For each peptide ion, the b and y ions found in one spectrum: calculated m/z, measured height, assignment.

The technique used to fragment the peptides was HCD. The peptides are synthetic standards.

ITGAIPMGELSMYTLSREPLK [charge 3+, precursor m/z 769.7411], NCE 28
- 147.113 (3) y1;
- 215.139 (12) b2;
- 272.160 (4) b3;
- 343.198 (35) b4;
- 357.250 (5) y3;
- 456.282 (8) b5;
- 729.425 (2) y6;
- 812.424 (5) y14++;
- 877.944 (2) y15++;
- 926.471 (100) y16++;
- 983.013 (7) y17++;
- 983.523 (8) b10;
- 1018.531 (3) y18++;
- 1047.042 (27) y19++;
- 1097.566 (9) y20++;
- 1324.693 (2) y11

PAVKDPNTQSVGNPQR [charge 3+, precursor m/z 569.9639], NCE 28
- 169.097 (21) b2;
- 175.119 (5) y1;
- 200.619 (2) y3++;
- 268.166 (8) b3;
- 335.685 (4) y6++;
- 361.695 (6) b7++;
- 379.201 (3) y7++;
- 396.261 (2) b4;
- 400.230 (24) y3;
- 412.219 (15) b8++;
- 443.230 (3) y8++;
- 476.248 (28) b9++;
- 493.754 (5) y9++;
- 514.273 (13) y4;
- 519.764 (23) b10++;
- 571.295 (100) y5;
- 597.809 (4) b12++;
- 599.302 (9) y11++;
- 654.831 (3) b13++;
- 670.363 (36) y6;
- 703.357 (3) b14++;
- 720.863 (10) y13++;
- 722.383 (10) b7;
- 757.395 (89) y7;
- 770.397 (27) y14++;
- 805.916 (23) y15++;
- 823.431 (6) b8;
- 885.454 (14) y8;
- 951.489 (5) b9;
- 986.501 (4) y9;
- 1038.521 (3) b10;
- 1197.597 (1) y11

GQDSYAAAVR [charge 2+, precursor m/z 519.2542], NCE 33
- 175.119 (37) y1;
- 186.087 (49) b2;
- 274.187 (7) y2;
- 301.114 (11) b3;
- 345.224 (12) y3;
- 388.146 (5) b4;
- 416.262 (30) y4;
- 487.299 (73) y5;
- 650.362 (44) y6;
- 737.394 (51) y7;
- 852.421 (100) y8

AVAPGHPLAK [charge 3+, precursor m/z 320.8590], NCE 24
- 147.113 (15) y1;
- 171.113 (30) b2;
- 218.150 (7) y2;
- 283.176 (11) y5++;
- 311.687 (9) y6++;
- 360.214 (100) y7++;
- 395.732 (30) y8++;
- 428.287 (25) y4;
- 565.346 (7) y5;
- 622.367 (25) y6;
- 719.420 (12) y7

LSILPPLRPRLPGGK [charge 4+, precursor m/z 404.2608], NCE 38
- 147.113 (3) y1;
- 201.123 (28) b2;
- 204.134 (4) y2;
- 261.156 (3) y3;
- 314.200 (1) y6++;
- 314.207 (1) b3;
- 358.208 (13) y4;
- 362.727 (1) y7++;
- 364.233 (2) y10+++;
- 396.584 (11) y11+++;
- 434.279 (1) y12+++;
- 440.777 (1) y8++;
- 471.293 (3) y5;
- 497.319 (1) y9++;
- 545.846 (55) y10++;
- 594.372 (100) y11++;
- 621.397 (1) b6;
- 650.914 (37) y12++;
- 724.446 (13) y7;
- 734.481 (1) b7;
- 880.548 (1) y8;
- 993.632 (1) y9;
- 1090.684 (3) y10

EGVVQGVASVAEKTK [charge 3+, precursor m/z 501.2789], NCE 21
- 147.113 (1) y1;
- 187.071 (2) b2;
- 188.631 (1) y3++;
- 248.160 (1) y2;
- 286.140 (2) b3;
- 288.671 (1) y5++;
- 338.205 (1) y6++;
- 376.255 (1) y3;
- 381.721 (2) y7++;
- 417.240 (7) y8++;
- 466.774 (2) y9++;
- 495.285 (100) y10++;
- 505.298 (1) y4;
- 513.267 (1) b5;
- 559.314 (60) y11++;
- 570.288 (1) b6;
- 576.335 (3) y5;
- 608.848 (30) y12++;
- 658.383 (4) y13++;
- 669.357 (1) b7;
- 675.404 (1) y6;
- 678.362 (1) b14++;
- 686.893 (2) y14++;
- 740.394 (1) b8;
- 762.436 (1) y7;
- 827.426 (1) b9;
- 833.473 (2) y8;
- 932.541 (1) y9;
- 989.563 (1) y10

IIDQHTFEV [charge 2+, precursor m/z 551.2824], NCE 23
- 118.086 (15) y1;
- 227.175 (35) b2;
- 247.129 (5) y2;
- 342.202 (3) b3;
- 428.222 (3) b7++;
- 492.743 (30) b8++;
- 494.740 (4) y8++;
- 495.245 (4) y4;
- 632.304 (6) y5;
- 708.367 (5) b6;
- 760.362 (5) y6;
- 855.436 (15) b7;
- 875.389 (100) y7;
- 984.479 (27) b8;
- 988.473 (22) y8

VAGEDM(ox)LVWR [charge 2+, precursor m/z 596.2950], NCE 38
- 171.113 (71) b2;
- 175.119 (59) y1;
- 228.134 (22) b3;
- 357.177 (1) b4;
- 360.697 (1) y5++;
- 361.198 (100) y2;
- 418.210 (3) y6++;
- 460.267 (65) y3;
- 472.204 (2) b5;
- 511.242 (1) y8++;
- 573.351 (55) y4;
- 619.239 (1) b6;
- 720.386 (28) y5;
- 732.323 (2) b7;
- 835.413 (40) y6;
- 964.456 (8) y7;
- 1021.477 (44) y8;
- 1092.514 (23) y9

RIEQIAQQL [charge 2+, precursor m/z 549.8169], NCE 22
- 132.102 (8) y1;
- 260.160 (68) y2;
- 264.150 (1) b4++;
- 270.192 (4) b2;
- 320.692 (10) b5++;
- 356.211 (54) b6++;
- 388.219 (18) y3;
- 399.235 (10) b3;
- 420.240 (47) b7++;
- 459.256 (18) y4;
- 484.270 (73) b8++;
- 527.294 (22) b4;
- 572.340 (4) y5;
- 640.378 (100) b5;
- 700.399 (3) y6;
- 711.415 (97) b6;
- 829.441 (1) y7;
- 839.473 (95) b7;
- 967.532 (15) b8

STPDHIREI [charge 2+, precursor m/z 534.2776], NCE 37
- 132.102 (1) y1;
- 189.087 (21) b2;
- 326.158 (2) b6++;
- 334.198 (52) y5++;
- 391.711 (22) y6++;
- 417.246 (29) y3;
- 440.238 (60) y7++;
- 490.762 (4) y8++;
- 530.330 (40) y4;
- 667.389 (100) y5;
- 782.416 (60) y6;
- 879.468 (97) y7

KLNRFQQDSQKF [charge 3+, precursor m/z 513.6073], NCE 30
- 166.086 (43) y1;
- 242.186 (4) b2;
- 256.669 (1) b4++;
- 294.181 (33) y2;
- 330.203 (2) b5++;
- 394.232 (6) b6++;
- 422.240 (2) y3;
- 458.262 (11) b7++;
- 509.272 (14) y4;
- 512.330 (3) b4;
- 515.775 (52) b8++;
- 559.291 (54) b9++;
- 592.296 (5) y9++;
- 623.320 (86) b10++;
- 624.299 (11) y5;
- 649.318 (59) y10++;
- 687.368 (34) b11++;
- 705.860 (100) y11++;
- 752.357 (5) y6;
- 787.457 (7) b6;
- 915.516 (3) b7;
- 1030.543 (4) b8;
- 1245.633 (2) b10

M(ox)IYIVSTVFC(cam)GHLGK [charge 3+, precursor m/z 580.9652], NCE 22
- 147.113 (2) y1;
- 204.134 (11) y2;
- 261.127 (27) b2;
- 317.218 (4) y3;
- 336.168 (4) y6++;
- 409.703 (16) y7++;
- 424.190 (16) b3;
- 459.237 (6) y8++;
- 509.761 (3) y9++;
- 511.299 (15) y5;
- 537.274 (8) b4;
- 553.277 (17) y10++;
- 602.811 (25) y11++;
- 636.343 (7) b5;
- 659.353 (24) y12++;
- 671.329 (23) y6;
- 712.839 (4) b12++;
- 723.375 (4) b6;
- 740.884 (100) y13++;
- 797.427 (7) y14++;
- 818.398 (37) y7;
- 824.422 (4) b7;
- 917.466 (7) y8;
- 923.491 (3) b8;
- 1018.514 (2) y9;
- 1105.546 (4) y10;
- 1204.614 (3) y11